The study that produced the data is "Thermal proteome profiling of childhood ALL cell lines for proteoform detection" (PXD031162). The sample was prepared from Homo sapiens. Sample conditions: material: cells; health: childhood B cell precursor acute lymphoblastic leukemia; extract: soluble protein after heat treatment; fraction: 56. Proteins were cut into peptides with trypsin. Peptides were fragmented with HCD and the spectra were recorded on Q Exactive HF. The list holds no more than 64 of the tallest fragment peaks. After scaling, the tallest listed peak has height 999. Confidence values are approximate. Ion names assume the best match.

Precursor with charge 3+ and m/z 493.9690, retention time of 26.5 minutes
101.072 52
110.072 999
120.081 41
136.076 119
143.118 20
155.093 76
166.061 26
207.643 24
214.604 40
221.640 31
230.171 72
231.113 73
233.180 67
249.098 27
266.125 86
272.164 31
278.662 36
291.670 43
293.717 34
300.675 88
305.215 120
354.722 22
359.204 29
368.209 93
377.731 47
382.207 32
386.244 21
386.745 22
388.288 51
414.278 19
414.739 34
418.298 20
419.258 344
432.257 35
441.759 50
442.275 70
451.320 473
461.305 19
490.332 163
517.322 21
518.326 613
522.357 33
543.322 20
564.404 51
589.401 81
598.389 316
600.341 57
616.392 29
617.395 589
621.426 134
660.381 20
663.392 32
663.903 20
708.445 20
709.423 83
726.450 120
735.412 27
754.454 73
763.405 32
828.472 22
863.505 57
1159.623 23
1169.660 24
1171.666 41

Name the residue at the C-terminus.
The residue is lysine (K).

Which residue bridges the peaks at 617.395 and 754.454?
They sit 137.059 apart, and that matches histidine (H) (residue mass 137.059).

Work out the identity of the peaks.
451.320  y_1 +K(+304.21)
598.389  y_2 +F
726.450  y_3 +Q
863.505  y_4 +H
432.257  y_4++
419.258  b_1 +(+304.21)-N
518.326  b_2 +V
617.395  b_3 +V
754.454  b_4 +H
377.731  b_4++
441.759  b_5++ +Q
709.423  y_3-NH3
490.332  a_2
589.401  a_3
266.125  internal-HQ
101.072  imm. Q
110.072  imm. H
120.081  imm. F
305.215  cleaved tag

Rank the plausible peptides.
(+304.21)-NVVHQFK(+304.21) (99%)

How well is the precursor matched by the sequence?
The deviation from the calculated m/z of 493.9691 is -0.2 ppm.